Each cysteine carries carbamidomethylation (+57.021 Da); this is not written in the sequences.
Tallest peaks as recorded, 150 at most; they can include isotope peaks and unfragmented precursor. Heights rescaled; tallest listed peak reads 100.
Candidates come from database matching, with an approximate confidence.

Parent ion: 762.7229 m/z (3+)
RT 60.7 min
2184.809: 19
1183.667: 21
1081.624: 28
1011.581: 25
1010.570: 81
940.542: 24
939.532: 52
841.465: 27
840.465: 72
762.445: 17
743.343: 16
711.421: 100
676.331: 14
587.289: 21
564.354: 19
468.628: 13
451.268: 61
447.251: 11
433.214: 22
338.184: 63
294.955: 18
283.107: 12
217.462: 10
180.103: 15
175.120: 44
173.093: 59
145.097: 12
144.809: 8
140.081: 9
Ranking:
1. TALM(ox)TAAENGQTAAVEFLLYR: confident
Modified residues: oxidation on M4
Calculated mass: 2285.1362 Da
Precursor error: +4.7 ppm
Intensity explained: 78%
Backbone bonds with an ion: 11 of 20
Organism: Homo sapiens
Measured neutral mass: 2285.147 Da
Order not shown by the fragments: T1-A2, L3-M4, T5-A7, E8-A13
What each peak is: {"711.421": "y5", "1010.570": "y8", "840.465": "y6", "338.184": "y2", "451.268": "y3", "173.093": "b2", "939.532": "y7", "175.120": "y1", "841.465": "y6 iso1", "1011.581": "y8 iso1", "940.542": "y7 iso1", "433.214": "b4", "587.289": "b6-H2O", "564.354": "y4", "676.331": "b7", "145.097": "a2"}

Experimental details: organism=Homo sapiens. The proteins underwent trypsin digestion. Dissociation method: HCD.